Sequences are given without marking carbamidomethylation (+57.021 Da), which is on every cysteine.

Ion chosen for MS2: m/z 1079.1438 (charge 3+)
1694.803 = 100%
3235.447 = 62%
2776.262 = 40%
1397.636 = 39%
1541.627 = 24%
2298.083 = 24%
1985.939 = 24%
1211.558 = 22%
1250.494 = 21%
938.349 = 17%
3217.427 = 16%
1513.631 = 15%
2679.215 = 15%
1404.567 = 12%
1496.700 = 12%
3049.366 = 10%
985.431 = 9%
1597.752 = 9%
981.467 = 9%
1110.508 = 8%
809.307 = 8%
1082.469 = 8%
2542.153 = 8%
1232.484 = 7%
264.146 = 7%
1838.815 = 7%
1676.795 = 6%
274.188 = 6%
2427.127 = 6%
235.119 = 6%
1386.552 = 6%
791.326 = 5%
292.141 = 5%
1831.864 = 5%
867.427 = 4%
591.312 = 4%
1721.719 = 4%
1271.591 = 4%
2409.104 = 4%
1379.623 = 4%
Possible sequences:
1) ADGDTPHDEPSQPGHPTVWTENFETSEVR, probability 0.99
Molecular formula: C138H199N39O52
Calculated mass: 3234.4126 Da
Bond coverage: 18 of 28
Measured neutral mass: 3234.410 Da
Labelled peaks: int PH (235.119) | y2 (274.188) | int PGH (292.141) | y5 (591.312) | b8 (809.307) | y7 (867.427) | b9 (938.349) | y8 (981.467) | y9 (1110.508) | y10 (1211.558) | b12-H2O (1232.484) | b12 (1250.494) | y22²⁺ (1271.591) | y11-H2O (1379.623) | b14-H2O (1386.552) | y11 (1397.636) | b14 (1404.567) | y12 (1496.700) | a15 (1513.631) | b15 (1541.627) | y13 (1597.752) | y14-H2O (1676.795) | y14 (1694.803) | b17-H2O (1721.719) | y15 (1831.864) | y17 (1985.939) | y20 (2298.083) | y21-H2O (2409.104) | y21 (2427.127) | y22 (2542.153) | y23 (2679.215) | y24 (2776.262) | y27 (3049.366)

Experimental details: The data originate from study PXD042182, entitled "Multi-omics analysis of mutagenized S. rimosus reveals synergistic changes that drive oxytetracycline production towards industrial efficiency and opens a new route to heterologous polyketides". The sample was sourced from Streptomyces rimosus subsp. rimosus. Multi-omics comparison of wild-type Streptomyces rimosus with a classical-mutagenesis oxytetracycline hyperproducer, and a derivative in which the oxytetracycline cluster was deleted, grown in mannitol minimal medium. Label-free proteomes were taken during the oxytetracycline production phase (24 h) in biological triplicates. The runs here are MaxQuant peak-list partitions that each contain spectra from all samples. Experimental condition: material: cells. The protein sample was treated with trypsin for digestion. Instrument: Q Exactive HF. Multiply charged fragments may be listed at their singly charged m/z, since the data were charge-deconvoluted.